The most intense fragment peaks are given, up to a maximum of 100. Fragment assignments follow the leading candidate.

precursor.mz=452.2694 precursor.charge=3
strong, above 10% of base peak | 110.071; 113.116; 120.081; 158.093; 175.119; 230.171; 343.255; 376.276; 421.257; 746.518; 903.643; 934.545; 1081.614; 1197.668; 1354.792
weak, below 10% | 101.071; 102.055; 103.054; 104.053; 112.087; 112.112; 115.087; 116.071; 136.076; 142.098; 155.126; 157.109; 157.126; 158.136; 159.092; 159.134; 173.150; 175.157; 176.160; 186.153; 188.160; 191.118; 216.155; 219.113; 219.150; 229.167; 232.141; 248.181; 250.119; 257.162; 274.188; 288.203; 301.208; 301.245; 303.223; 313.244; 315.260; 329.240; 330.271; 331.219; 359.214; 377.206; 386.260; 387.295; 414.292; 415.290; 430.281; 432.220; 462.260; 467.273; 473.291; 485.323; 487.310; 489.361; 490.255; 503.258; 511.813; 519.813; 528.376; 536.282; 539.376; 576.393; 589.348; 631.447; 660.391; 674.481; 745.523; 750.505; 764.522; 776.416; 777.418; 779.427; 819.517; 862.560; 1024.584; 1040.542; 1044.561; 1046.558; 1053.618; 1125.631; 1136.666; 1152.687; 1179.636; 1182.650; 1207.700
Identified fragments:
  175.119 y1 +R
  274.188 y2 +V
  421.257 y3 +F
  536.282 y4 +D
  1024.584 y6 +MK[TMT6plex]
  331.219 b1 +[TMT6plex]-T
  462.260 b2 +M
  819.517 b3 +K[TMT6plex]
  934.545 b4 +D
  1081.614 b5 +F
  157.109 y1-H2O
  158.093 y1-NH3
  257.162 y2-NH3
  303.223 a1
  1053.618 a5
  1354.792 p
  104.053 imm. M
  112.087 imm. R-NH3
  120.081 imm. F
  230.171 tag ion
Possible peptides:
1. [TMT6plex]-TMK[TMT6plex]DFVR: 99%
Mods: a TMT 6/10/11-plex tag on the N-terminus and a TMT 6/10/11-plex tag on K3 | Monoisotopic mass: 1353.7844 Da | Intensity explained: 44% | Cleavages seen: 6 of 6 | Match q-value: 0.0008 | Protein match: Tectonin beta-propeller repeat-containing protein 1 (TECPR1, Q7Z6L1) | Protein positions: 904-910 | Organism: Homo sapiens | Stretches of unproven order: none

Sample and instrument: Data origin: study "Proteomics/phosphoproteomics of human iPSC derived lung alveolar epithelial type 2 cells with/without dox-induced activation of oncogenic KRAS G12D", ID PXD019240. Derived from Homo sapiens. Sample conditions: strain: iPSC line with NKX2-1 GFP and SFTPC tdTomato reporters; material: iPSC-derived alveolar epithelial type 2 cells; genotype: doxycycline-inducible KRAS G12D in AAVS1; extract: whole proteome; tmt mix: doxycycline vs vehicle. enzyme=trypsin. These spectra were measured on Q Exactive HF-X. Multiply charged fragments may be listed at their singly charged m/z, since the data were charge-deconvoluted.